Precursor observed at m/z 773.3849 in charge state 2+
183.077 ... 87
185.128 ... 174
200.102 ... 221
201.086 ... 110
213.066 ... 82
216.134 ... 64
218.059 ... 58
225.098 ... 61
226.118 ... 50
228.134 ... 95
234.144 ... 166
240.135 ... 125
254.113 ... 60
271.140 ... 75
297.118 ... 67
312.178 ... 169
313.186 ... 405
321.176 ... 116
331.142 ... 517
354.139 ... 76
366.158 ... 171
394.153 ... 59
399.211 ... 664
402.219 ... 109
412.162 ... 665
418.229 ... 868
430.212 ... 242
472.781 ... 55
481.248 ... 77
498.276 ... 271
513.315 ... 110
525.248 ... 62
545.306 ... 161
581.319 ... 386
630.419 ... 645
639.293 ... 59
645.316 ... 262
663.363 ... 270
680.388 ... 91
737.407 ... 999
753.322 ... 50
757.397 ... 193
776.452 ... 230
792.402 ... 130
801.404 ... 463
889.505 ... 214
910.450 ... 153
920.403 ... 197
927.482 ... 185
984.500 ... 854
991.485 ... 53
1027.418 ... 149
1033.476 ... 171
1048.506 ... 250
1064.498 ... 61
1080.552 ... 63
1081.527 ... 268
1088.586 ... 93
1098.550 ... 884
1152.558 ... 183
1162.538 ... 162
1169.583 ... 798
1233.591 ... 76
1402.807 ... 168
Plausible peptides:
  LAQANGW(kyn)GVM(ox)VSHR | 0.90
Chemical formula: C65H104N22O20S
Calculated mass: 1544.7518 Da
Error: +2.2 ppm
Bond coverage: 10 of 13
Protein match: Alpha-enolase (ENO1, P06733)
Residues: 359-372
Organism: Homo sapiens
Observed mass: 1544.755 Da
Order not shown by the fragments: L1-A2, G8-V9, H13-R14
Peak assignments: 185.128 b2, 271.140 int AQA, 312.178 y2, 313.186 b3, 399.211 y3, 481.248 b5-NH3, 498.276 b5, 581.319 y5-CH4SO, 645.316 y5, 680.388 y6-CH4SO, 737.407 y7-CH4SO, 801.404 y7, 927.482 y8-CH4SO, 984.500 y9-CH4SO, 991.485 y8, 1048.506 b10, 1098.550 y10-CH4SO, 1162.538 y10, 1169.583 y11-CH4SO, 1233.591 y11

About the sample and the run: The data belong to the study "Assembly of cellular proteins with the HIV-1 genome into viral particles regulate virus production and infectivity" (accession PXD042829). Derived from Homo sapiens. The sample: strain: SupT1; material: Flag immunoprecipitate from cell lysate. Digestion was done with trypsin. Instrument used: Q Exactive. Where isotope peaks gave a fragment's charge, it was converted to its singly charged m/z.